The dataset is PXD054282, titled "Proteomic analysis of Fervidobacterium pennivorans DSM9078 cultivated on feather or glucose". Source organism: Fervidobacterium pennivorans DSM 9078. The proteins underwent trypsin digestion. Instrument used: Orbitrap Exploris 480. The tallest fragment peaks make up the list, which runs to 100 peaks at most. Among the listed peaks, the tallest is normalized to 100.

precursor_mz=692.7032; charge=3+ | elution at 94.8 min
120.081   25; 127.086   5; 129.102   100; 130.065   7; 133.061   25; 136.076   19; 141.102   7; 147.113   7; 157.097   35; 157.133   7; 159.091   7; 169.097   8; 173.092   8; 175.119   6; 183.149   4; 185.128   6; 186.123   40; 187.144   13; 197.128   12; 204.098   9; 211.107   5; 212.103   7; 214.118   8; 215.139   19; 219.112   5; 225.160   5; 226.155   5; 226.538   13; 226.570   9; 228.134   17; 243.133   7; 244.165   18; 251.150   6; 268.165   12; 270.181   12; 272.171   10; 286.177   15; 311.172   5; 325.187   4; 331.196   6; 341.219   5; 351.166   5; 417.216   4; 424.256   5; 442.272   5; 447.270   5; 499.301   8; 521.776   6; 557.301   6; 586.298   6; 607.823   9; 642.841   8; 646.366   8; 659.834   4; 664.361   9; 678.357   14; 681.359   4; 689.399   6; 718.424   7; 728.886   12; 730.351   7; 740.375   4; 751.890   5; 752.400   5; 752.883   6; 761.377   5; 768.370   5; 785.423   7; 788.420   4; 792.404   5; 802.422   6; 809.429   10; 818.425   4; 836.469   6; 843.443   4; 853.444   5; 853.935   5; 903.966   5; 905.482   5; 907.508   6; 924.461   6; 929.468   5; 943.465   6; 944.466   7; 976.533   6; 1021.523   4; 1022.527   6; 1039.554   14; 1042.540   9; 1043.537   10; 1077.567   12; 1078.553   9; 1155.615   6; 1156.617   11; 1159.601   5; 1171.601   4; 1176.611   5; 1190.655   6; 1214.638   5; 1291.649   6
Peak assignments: {"133.061": "y1 +N", "204.098": "y2 +A", "351.166": "y3 +F", "730.351": "y6 +HLE", "843.443": "y7 +I", "1039.554": "y9 +PV", "1176.611": "y10 +H", "1291.649": "y11 +D", "761.377": "y13++ +MV", "853.444": "y15++ +AI", "903.966": "y16++ +T", "157.097": "b2 +GV", "270.181": "b3 +L", "442.272": "b5 +TA", "1022.527": "y9-NH3", "1159.601": "y10-NH3", "424.256": "b5-H2O", "129.102": "a2", "268.165": "internal LTA-H2O", "286.177": "internal LTA", "417.216": "internal TAIM", "447.270": "internal HPVI", "689.399": "internal PVIHLE", "120.081": "imm. F"}
Possible sequences:
1) GVLTAIMVDHPVIHLEFAN	99%
Formula: C95H150N24O26S | Calculated mass: 2075.0874 Da | Mass error: +0.2 ppm | Intensity explained: 35% | Bond coverage: 13 of 18 | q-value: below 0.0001 | Protein's organism: Fervidobacterium pennivorans | Observed mass: 2075.088 Da | Order taken from the database: G1-V2, M7-V8, P11-V12, H14-E16